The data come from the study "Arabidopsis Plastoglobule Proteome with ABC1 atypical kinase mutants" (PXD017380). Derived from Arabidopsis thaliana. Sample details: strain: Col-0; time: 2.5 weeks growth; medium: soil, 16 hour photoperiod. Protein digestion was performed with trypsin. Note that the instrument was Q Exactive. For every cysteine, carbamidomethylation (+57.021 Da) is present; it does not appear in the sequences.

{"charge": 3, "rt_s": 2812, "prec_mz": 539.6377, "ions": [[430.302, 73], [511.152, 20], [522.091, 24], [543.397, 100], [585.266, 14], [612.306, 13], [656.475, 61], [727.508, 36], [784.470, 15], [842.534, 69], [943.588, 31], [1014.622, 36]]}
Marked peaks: y5 (543.397), y4 (430.302), y8 (842.534), y6 (656.475), y7 (727.508), y10 (1014.622), y9 (943.588), b6-H2O (585.266)
Suggested sequence: GIAMTEATDALIGLIK [probable, 90%]
PTMs: none
Theoretical neutral mass: 1615.8855 Da
Cleavages seen: 7 of 15
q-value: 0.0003
Source protein: 4-hydroxy-3-methylbut-2-en-1-yl diphosphate synthase (ferredoxin), chloroplastic (ISPG, F4K0E8)
Measured neutral mass: 1615.891 Da
Residues whose order the peaks leave open: G1-E6, G13-K16